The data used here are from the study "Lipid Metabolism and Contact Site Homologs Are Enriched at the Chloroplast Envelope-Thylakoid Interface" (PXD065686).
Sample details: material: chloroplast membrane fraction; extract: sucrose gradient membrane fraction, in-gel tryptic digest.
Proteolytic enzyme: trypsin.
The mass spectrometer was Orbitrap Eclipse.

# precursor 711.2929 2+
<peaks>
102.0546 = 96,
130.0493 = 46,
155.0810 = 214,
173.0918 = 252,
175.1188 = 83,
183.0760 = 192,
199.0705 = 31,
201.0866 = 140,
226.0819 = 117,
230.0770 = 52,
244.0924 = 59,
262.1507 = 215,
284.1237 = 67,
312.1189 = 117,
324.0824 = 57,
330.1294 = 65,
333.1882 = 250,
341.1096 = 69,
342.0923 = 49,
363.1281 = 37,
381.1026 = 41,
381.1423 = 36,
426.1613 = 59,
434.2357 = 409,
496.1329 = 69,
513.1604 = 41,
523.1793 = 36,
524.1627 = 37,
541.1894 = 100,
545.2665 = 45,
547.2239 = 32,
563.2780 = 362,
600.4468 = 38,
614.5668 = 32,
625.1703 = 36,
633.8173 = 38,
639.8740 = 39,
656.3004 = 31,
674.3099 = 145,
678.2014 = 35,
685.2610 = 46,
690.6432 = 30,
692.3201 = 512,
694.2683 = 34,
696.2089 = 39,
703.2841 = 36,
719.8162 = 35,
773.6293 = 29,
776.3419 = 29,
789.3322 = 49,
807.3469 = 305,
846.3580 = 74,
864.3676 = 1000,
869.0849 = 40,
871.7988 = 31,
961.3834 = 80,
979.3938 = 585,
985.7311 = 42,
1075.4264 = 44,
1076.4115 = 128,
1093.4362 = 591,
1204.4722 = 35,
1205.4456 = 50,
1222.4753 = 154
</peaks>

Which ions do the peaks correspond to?
175.1188 → y(1)
262.1507 → y(2)
333.1882 → y(3)
434.2357 → y(4)
563.2780 → y(5)
692.3201 → y(6)
807.3469 → y(7)
864.3676 → y(8)
201.0866 → b(2)
330.1294 → b(3)
545.2665 → y(5)-H2O
674.3099 → y(6)-H2O
789.3322 → y(7)-H2O
846.3580 → y(8)-H2O
961.3834 → y(9)-NH3
1075.4264 → y(10)-NH3
1204.4722 → y(11)-NH3
183.0760 → b(2)-H2O
312.1189 → b(3)-H2O
426.1613 → b(4)-H2O
541.1894 → b(5)-NH3
102.0546 → a(1)
173.0918 → a(2)
226.0819 → internal-EN-H2O
244.0924 → internal-EN

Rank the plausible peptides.
EAENNGDEETASR (99%)

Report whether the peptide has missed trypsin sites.
The peptide contains none.

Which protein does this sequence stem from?
Uncharacterized protein (KIW84_030279, A0A9D5AZ73, Pisum sativum), residues 153 to 165.

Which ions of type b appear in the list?
b2 and b3.